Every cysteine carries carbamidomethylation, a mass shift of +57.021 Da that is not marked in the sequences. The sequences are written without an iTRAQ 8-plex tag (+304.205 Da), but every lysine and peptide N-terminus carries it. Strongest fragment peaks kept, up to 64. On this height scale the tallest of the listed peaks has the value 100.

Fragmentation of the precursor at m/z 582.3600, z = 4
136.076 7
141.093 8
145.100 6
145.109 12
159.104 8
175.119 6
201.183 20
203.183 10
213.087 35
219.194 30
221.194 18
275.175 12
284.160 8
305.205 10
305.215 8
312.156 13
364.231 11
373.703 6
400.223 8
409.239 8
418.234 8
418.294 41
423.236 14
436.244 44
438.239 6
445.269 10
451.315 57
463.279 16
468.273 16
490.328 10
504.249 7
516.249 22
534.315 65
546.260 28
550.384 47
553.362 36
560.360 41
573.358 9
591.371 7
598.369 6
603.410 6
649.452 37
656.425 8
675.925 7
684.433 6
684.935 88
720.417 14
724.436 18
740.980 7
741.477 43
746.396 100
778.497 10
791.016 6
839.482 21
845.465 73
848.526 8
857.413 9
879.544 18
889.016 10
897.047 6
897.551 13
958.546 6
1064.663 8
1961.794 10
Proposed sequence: GTAPDVLGKTEVVK
P(correct): 0.99
Lower-ranked matches: none
Modifications: only the fixed ones | Calculated monoisotopic mass: 2325.4036 Da | Intensity explained: 61% | Order taken from the database: G1-T2
Ions assigned:
451.315  y(1)
550.384  y(2)
649.452  y(3)
778.497  y(4)
879.544  y(5)
656.425  y(6)++
684.935  y(7)++
741.477  y(8)++
791.016  y(9)++
848.526  y(10)++
897.047  y(11)++
598.369  y(11)+++
463.279  b(2)
534.315  b(3)
746.396  b(5)
845.465  b(6)
958.546  b(7)
724.436  b(9)++
839.482  b(11)++
889.016  b(12)++
675.925  y(7)-H2O++
445.269  b(2)-H2O
213.087  internal PD
312.156  internal PDV
490.328  internal GK
573.358  internal GKT-H2O
591.371  internal GKT
603.410  internal LGK
720.417  internal GKTE
305.215  whole tag
897.551  y(11)++ 13C

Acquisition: The sample was prepared from Phaeodactylum tricornutum. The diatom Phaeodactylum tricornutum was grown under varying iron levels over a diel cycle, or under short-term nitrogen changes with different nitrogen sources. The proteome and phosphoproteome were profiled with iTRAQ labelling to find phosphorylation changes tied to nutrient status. Sample conditions: material: cells; fraction: fraction 4. MS used: LTQ Orbitrap Velos.